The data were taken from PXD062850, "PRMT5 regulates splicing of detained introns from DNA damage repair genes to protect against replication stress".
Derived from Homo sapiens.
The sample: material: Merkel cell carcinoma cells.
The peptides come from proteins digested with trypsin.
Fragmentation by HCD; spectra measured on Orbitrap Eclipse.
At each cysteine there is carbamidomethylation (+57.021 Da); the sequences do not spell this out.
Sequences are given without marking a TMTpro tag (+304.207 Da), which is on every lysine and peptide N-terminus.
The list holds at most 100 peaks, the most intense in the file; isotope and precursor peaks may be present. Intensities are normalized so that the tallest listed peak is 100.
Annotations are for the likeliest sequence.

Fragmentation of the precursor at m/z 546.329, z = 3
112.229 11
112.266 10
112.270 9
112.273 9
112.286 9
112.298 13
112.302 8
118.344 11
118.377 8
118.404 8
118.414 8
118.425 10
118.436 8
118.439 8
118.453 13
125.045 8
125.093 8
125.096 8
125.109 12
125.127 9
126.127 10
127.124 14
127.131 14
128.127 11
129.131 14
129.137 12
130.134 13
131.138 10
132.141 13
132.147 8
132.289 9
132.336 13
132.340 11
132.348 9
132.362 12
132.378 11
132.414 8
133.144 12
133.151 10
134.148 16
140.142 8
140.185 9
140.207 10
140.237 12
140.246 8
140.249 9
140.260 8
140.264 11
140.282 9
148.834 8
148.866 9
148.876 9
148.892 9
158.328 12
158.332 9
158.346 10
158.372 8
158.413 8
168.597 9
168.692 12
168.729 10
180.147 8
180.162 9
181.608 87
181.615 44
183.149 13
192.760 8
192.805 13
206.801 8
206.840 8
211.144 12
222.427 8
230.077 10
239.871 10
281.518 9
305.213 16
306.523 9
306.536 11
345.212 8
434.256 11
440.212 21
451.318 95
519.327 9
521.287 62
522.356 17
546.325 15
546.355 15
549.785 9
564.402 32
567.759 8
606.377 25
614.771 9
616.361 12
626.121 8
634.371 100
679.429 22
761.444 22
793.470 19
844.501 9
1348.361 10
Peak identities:
- y1, 451.318
- y2, 564.402
- y3, 679.429
- y4, 793.470
- b1, 434.256
- b2, 521.287
- b3, 634.371
- b5, 844.501
- b3-18, 616.361
- a3, 606.377
- p^3, 546.325
- internal PLND, 440.212
- whole tag, 305.213
- reporter ion, 126.127
- reporter ion, 127.124
- reporter ion, 127.131
- reporter ion, 128.127
- reporter ion, 129.131
- reporter ion, 129.137
- reporter ion, 130.134
- reporter ion, 131.138
- reporter ion, 132.141
- reporter ion, 132.147
- reporter ion, 133.144
- reporter ion, 133.151
- reporter ion, 134.148
Matches:
#1 ESIPLNDLK | 99%
Matched intensity: 41%
Bond coverage: 7 of 8
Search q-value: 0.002
Order not fixed by the main ion series: P4-L5